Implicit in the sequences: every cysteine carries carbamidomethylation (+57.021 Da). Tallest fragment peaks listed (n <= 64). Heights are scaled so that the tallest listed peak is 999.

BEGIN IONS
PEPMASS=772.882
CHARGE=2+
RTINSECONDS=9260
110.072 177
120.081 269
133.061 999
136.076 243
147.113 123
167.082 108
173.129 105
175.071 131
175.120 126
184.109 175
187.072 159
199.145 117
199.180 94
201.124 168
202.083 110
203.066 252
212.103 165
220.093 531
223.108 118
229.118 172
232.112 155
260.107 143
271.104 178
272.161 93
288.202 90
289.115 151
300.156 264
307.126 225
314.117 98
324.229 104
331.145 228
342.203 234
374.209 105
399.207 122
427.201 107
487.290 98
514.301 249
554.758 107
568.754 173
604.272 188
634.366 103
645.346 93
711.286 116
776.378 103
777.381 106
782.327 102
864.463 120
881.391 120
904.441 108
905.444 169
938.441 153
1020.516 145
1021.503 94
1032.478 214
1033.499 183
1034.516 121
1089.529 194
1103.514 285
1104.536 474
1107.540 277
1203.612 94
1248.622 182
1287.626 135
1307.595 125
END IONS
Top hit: YPLLFTESSSISSN (90%)
Chemical formula: C69H105N15O25; Monoisotopic mass: 1543.7406 Da; Source protein: UTP20 small subunit processome component (UTP20, A0A8V0YC22); Neutral mass: 1543.749 Da; Peptide ends: one end was not made by the enzyme; Order taken from the database: Y1-L3, T6-I11
Identified fragments: y1 133.061 | y2 220.093 | y3 307.126 | b3 374.209 | b4 487.290 | b5 634.366 | y2-H2O 202.083 | y2-NH3 203.066 | y3-H2O 289.115 | b9-H2O 1020.516 | b10-H2O 1107.540 | internal PLL 324.229 | immonium F 120.081 | immonium Y 136.076

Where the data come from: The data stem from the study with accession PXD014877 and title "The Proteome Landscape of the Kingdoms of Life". Sample conditions: organism: Gallus gallus; fraction: high-pH fraction 7. Proteins were cut into peptides with trypsin. Setup: Q Exactive, HCD.